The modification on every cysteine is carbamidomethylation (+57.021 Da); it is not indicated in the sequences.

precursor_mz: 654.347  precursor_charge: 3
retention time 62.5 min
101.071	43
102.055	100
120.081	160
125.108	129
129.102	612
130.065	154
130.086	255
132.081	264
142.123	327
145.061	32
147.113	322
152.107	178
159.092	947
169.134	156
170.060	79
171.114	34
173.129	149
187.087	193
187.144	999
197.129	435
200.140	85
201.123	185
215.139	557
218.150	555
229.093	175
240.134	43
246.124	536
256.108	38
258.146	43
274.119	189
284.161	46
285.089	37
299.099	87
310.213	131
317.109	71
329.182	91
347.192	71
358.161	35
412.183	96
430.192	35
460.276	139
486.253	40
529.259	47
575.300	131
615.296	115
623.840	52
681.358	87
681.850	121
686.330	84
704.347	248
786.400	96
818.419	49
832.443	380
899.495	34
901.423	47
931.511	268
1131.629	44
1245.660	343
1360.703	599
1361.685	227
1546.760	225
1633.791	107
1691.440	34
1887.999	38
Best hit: LTLSWN[+0.9840]GGSLVKEDLEAK
Certainty: 0.98
Elemental formula: C87H141N21O30
Calculated monoisotopic mass: 1960.0153 Da
Backbone bonds with an ion: 14 of 17
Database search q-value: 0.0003
Protein match: Lipoprotein (FUT82_14450, A0AAE6M8L7)
Position in protein: 104-121
Explained peaks:
187.144  a2
159.092  imm(W)
129.102  y1-H2O
1360.703  y13
215.139  b2
218.150  y2
246.124  int SW-CO
197.129  b2-H2O
832.443  y7
1245.660  y12
147.113  y1
931.511  y8
130.086  y1-NH3
704.347  y6
1546.760  y14
274.119  int SW
201.123  y2-NH3
460.276  y4
310.213  b3-H2O
575.300  y5
1633.791  y15
102.055  imm(E)
329.182  y3-H2O
200.140  y2-H2O
686.330  y6-H2O
317.109  int N[+0.9840]GGS
347.192  y3
1131.629  y10
258.146  int KE
240.134  int KE-H2O
486.253  int KEDL
256.108  int SW-H2O
358.161  int EDL
145.061  int GS

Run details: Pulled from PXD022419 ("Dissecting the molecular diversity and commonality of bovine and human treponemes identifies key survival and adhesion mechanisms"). Experimental condition: material: cell pellet. For digestion, trypsin was used. Tandem mass spectra were obtained on Q Exactive.